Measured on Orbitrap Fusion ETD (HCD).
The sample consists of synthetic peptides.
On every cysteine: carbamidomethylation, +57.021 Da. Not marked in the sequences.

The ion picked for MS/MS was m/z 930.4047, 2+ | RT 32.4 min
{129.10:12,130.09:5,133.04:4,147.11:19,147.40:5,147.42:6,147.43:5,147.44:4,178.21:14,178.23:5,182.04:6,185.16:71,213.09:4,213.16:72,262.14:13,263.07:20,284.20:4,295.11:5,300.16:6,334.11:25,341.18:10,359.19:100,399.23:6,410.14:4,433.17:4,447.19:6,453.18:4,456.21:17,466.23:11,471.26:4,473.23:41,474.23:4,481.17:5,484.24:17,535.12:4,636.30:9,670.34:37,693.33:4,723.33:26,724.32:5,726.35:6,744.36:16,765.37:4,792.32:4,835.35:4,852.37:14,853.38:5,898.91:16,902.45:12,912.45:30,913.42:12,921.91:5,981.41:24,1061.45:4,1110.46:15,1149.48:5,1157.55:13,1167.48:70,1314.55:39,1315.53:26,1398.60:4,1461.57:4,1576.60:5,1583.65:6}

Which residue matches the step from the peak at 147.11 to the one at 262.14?
The gap equals 115.03 and corresponds to aspartate (D), which has a residue mass of 115.03.

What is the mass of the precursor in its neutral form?
It is 1858.795 Da, since (m/z − 1.00728) × 2 gives that value.

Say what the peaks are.
147.11 → y(1) +K
262.14 → y(2) +D
359.19 → y(3) +P
473.23 → y(4) +N
636.30 → y(5) +Y
723.33 → y(6) +S
852.37 → y(7) +E
981.41 → y(8) +E
1110.46 → y(9) +E
1167.48 → y(10) +G
1314.55 → y(11) +F
1461.57 → y(12) +M[+15.9949]
1576.60 → y(13) +D
213.16 → b(2) +VL
284.20 → b(3) +A
399.23 → b(4) +D
693.33 → b(6) +M[+15.9949]F
129.10 → y(1)-H2O
130.09 → y(1)-NH3
341.18 → y(3)-H2O
456.21 → y(4)-NH3
835.35 → y(7)-NH3
1149.48 → y(10)-H2O
1583.65 → y(14)-CH4SO
185.16 → a(2)
213.09 → internal PD
263.07 → internal DM[+15.9949]
295.11 → internal M[+15.9949]F
300.16 → internal LAD
334.11 → internal ADM[+15.9949]
410.14 → internal DM[+15.9949]F
447.19 → internal LADM[+15.9949]
481.17 → internal ADM[+15.9949]F
474.23 → y(4) 13C
724.32 → y(6) 13C
853.38 → y(7) 13C
1315.53 → y(11) 13C

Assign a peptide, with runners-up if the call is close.
VLADM[+15.9949]FGEEESYNPDK
ID confidence: 99%

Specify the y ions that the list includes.
y1, y2, y3, y4, y5, y6, y7, y8, y9, y10, y11, y12 and y13.

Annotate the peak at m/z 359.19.
Peak at m/z 359.19, assigned y(3): the last 3 residues (PDK), charge 1+.

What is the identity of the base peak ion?
The annotation at m/z 359.19 is y(3), which stands for the last 3 residues (PDK), charge 1+.